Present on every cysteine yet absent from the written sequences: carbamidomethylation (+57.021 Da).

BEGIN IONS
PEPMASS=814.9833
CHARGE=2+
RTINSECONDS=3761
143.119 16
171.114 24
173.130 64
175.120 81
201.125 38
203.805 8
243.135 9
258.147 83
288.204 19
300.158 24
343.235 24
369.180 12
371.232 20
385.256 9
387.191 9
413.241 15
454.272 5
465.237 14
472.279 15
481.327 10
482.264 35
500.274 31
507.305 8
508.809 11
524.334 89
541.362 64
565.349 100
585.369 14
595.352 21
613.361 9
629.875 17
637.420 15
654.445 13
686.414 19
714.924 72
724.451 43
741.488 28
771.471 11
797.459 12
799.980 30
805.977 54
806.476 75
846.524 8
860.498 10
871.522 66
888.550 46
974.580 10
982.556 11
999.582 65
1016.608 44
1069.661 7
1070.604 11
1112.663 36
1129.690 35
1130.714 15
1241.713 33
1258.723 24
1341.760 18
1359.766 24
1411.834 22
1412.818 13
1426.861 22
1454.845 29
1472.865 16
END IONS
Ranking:
  SIGLELQFSIPRLR (firm, 99%)
Formula: C74H125N21O20
Intensity explained: 83%
Protein match: CUB domain-containing protein 1 (CDCP1, Q9H5V8)
Organism: Homo sapiens
Neutral mass: 1627.952 Da
Ion assignments: {"175.12": "y1", "288.20": "y2", "541.36": "y4", "654.45": "y5", "888.55": "y7", "1016.61": "y8", "508.81": "y8^2", "1129.69": "y9", "565.35": "y9^2", "1258.72": "y10", "629.88": "y10^2", "686.41": "y11^2", "714.92": "y12^2", "771.47": "y13^2", "201.13": "b2", "258.15": "b3", "371.23": "b4", "500.27": "b5", "613.36": "b6", "1341.76": "b12", "1454.85": "b13", "524.33": "y4-17", "637.42": "y5-17", "724.45": "y6-17", "871.52": "y7-17", "999.58": "y8-17", "1112.66": "y9-17", "1241.71": "y10-17", "482.26": "b5-18", "595.35": "b6-18", "1070.60": "b10-18", "173.13": "a2", "343.24": "a4", "472.28": "a5", "585.37": "a6", "805.98": "precursor-18^2", "806.48": "precursor-17^2", "143.12": "internal IG-28", "171.11": "internal IG", "243.14": "internal LE", "300.16": "internal GLE", "413.24": "internal IGLE"}

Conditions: The sample analysed here came from Homo sapiens. Digestion was done with trypsin. Fragmentation type: HCD.